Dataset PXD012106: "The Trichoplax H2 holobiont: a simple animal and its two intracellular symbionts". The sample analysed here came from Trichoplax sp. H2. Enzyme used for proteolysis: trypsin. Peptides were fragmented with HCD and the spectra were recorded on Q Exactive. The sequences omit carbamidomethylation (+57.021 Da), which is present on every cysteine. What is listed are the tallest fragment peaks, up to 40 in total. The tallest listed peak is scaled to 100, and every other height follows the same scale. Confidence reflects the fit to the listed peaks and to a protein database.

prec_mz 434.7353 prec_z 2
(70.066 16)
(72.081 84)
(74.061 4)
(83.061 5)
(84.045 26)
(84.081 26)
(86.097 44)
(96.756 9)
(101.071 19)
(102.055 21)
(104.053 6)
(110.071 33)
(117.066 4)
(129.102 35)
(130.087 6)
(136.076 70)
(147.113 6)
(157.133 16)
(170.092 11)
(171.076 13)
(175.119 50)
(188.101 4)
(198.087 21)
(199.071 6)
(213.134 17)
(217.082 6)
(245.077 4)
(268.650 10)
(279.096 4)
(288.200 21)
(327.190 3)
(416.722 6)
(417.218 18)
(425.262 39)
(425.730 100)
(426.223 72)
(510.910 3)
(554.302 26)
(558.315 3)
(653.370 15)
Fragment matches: {"72.081": "Imm-V", "84.045": "Imm-E-18", "86.097": "Imm-L/I", "101.071": "a1", "102.055": "Imm-E", "110.071": "Imm-H", "175.119": "y1", "188.101": "a2", "198.087": "b2-18", "199.071": "b2-17", "268.650": "y4-18(2+)", "288.200": "y2", "327.190": "y5(2+)", "425.262": "y3", "425.730": "parent-18(2+)", "426.223": "parent-17(2+)", "554.302": "y4", "653.370": "y5"}
Proposed peptide: QSVEHLR
Estimated confidence: 0.99
Elemental formula: C36H61N13O12; Monoisotopic mass: 867.4563 Da; Precursor error: -0.3 ppm; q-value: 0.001; Protein: MI domain-containing protein (TRIADDRAFT_64126, B3S3I2); Precursor neutral mass: 867.456 Da